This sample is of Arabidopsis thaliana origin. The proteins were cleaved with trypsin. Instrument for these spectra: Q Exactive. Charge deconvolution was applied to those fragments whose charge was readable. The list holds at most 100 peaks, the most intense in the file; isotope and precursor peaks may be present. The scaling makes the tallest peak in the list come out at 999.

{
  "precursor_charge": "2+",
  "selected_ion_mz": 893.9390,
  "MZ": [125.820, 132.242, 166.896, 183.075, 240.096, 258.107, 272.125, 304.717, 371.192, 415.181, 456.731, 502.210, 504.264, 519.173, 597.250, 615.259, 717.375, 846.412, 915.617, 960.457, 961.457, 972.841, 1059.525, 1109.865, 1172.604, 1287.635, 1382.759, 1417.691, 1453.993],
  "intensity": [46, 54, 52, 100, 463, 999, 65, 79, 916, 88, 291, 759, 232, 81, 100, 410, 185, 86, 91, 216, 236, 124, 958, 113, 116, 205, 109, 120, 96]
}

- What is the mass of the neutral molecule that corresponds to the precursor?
  Taking the proton mass 1.00728 off the m/z and then multiplying by 2 gives 1785.863 Da.

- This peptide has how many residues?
  A total of 16 residues.

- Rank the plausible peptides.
  [Acetyl]-ASGLEDIVNENVDLEK
How sure: high

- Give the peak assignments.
  183.075 [b2-H2O]; 240.096 [b3-H2O]; 258.107 [b3]; 371.192 [b4]; 415.181 [GLED internal]; 504.264 [y4]; 597.250 [b6-H2O]; 615.259 [b6]; 717.375 [y6]; 846.412 [y7]; 960.457 [y8]; 961.457 [y8 13C]; 1059.525 [y9]; 1172.604 [y10]; 1287.635 [y11]